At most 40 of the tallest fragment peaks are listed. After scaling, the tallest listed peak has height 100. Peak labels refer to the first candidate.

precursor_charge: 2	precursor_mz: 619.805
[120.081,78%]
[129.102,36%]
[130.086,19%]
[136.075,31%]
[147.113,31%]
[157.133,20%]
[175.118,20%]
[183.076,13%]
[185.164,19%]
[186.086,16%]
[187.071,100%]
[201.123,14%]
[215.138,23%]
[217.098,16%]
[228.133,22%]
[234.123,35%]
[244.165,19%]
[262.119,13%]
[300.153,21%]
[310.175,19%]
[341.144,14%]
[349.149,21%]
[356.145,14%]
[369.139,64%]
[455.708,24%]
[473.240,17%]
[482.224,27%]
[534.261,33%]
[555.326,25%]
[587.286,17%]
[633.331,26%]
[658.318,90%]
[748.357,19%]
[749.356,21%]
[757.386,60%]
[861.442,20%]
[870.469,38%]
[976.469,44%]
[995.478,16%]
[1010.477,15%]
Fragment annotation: y1 at 147.113, y2 at 310.175, y3 at 473.240, y4 at 587.286, y5 at 658.318, y6 at 757.386, y7 at 870.469, b2 at 183.076, b4 at 369.139, b5 at 482.224, y1-H2O at 129.102, y1-NH3 at 130.086, b8-H2O at 748.357, a4 at 341.144, int. GEL at 300.153, int. ANY at 349.149, immonium Y at 136.075
Best hit: [Gln->pyro-Glu]-QAGELVANYYK
Confidence: high
Modified residues: cyclisation to pyroglutamate on the N-terminus
Monoisotopic mass: 1237.5979 Da
Measured neutral mass: 1237.595 Da

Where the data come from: For digestion, trypsin was used. Precursor fragmentation: HCD.